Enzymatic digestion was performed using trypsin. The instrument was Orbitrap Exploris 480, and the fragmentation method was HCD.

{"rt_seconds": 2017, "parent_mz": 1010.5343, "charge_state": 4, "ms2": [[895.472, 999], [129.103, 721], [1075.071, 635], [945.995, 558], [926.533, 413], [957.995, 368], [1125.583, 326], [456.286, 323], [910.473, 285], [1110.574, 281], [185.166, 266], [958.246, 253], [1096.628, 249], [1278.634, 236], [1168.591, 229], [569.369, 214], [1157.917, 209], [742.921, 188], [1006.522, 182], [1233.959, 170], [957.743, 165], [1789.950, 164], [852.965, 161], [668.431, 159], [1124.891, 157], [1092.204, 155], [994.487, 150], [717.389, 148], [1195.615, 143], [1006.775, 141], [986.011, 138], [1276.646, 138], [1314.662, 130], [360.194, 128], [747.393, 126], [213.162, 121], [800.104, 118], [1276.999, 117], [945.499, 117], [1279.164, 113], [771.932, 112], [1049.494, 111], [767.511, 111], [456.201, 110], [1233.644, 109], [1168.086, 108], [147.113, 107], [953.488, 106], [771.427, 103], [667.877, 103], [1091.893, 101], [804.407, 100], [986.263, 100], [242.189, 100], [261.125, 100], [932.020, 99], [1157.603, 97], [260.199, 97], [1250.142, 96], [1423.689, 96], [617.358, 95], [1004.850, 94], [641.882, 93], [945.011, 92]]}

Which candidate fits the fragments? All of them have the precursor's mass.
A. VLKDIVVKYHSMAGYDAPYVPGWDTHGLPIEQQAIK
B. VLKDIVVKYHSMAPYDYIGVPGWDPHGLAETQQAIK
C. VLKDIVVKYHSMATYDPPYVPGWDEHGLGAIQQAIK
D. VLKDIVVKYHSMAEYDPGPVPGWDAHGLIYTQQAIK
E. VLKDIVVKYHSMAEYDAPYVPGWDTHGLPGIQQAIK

A
Match counts for b and y ions: 25 for A, 10 for B, 10 for C, 10 for D and 10 for E.

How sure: 99%
Fragment matches:
- 895.472: y16++
- 129.103: y1-H2O+
- 1075.071: y19++
- 945.995: b17++
- 926.533: y8+
- 1125.583: b20++
- 456.286: b4+
- 910.473: b16++
- 1110.574: y20++
- 185.166: a2+
- 1096.628: y10+
- 1168.591: y21++ isotope
- 569.369: b5+
- 742.921: b13++
- 1789.950: y16+
- 852.965: b15++
- 668.431: b6+
- 994.487: y27+++
- 986.011: b18-NH3++
- 360.194: int PYV
- 213.162: b2+
- 771.932: b14++ isotope
- 767.511: b7+
- 1168.086: y21++
- 147.113: y1+
- 771.427: b14++
- 667.877: y12++
- 242.189: y2-H2O+
- 261.125: int PY
- 260.199: y2+
- 617.358: y11++
- 641.882: b11++
- 945.011: y17++